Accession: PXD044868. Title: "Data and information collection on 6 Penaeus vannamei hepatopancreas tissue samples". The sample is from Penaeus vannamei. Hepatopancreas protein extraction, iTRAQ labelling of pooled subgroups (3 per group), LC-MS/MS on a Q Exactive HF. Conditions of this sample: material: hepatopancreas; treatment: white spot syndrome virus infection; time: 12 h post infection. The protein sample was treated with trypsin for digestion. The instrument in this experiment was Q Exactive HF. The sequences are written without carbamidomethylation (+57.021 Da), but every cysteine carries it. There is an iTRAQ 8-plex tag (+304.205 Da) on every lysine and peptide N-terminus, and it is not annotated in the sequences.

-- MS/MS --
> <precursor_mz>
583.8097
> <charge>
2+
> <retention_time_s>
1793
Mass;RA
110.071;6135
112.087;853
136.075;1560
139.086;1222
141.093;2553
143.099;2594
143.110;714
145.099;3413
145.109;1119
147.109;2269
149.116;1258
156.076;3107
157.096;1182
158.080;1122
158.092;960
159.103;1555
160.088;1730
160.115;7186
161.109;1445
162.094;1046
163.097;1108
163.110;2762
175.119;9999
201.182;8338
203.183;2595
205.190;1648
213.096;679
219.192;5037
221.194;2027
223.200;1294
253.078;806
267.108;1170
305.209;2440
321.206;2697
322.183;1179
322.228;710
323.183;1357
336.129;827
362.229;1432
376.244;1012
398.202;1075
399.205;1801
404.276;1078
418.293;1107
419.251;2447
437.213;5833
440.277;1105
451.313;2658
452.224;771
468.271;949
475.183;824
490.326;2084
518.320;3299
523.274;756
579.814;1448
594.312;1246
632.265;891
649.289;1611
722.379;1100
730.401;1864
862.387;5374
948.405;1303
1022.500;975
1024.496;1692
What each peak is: 175.119 [y1], 437.213 [y3], 518.320 [b3], 419.251 [b2], 305.209 [cleaved tag], 490.326 [a3], 730.401 [b5], 649.289 [y5], 362.229 [b1], 158.092 [y1-17], 632.265 [y5-17], 112.087 [imm. R-17], 475.183 [internal PDFD]
Peptide: GGVPDFDR (0.95)
Mods: only the fixed ones | Calculated mass: 1165.6034 Da | Explained intensity: 26% | Bond coverage: 5 of 7 | Protein match: Putative basement membrane-specific heparan sulfate proteoglycan core protein isoform X11 (C7M84_005268, A0A3R7SUV3) | Protein's organism: Penaeus vannamei | Termini: one end was not made by the enzyme | Order not fixed by the main ion series: P4-D5, F6-D7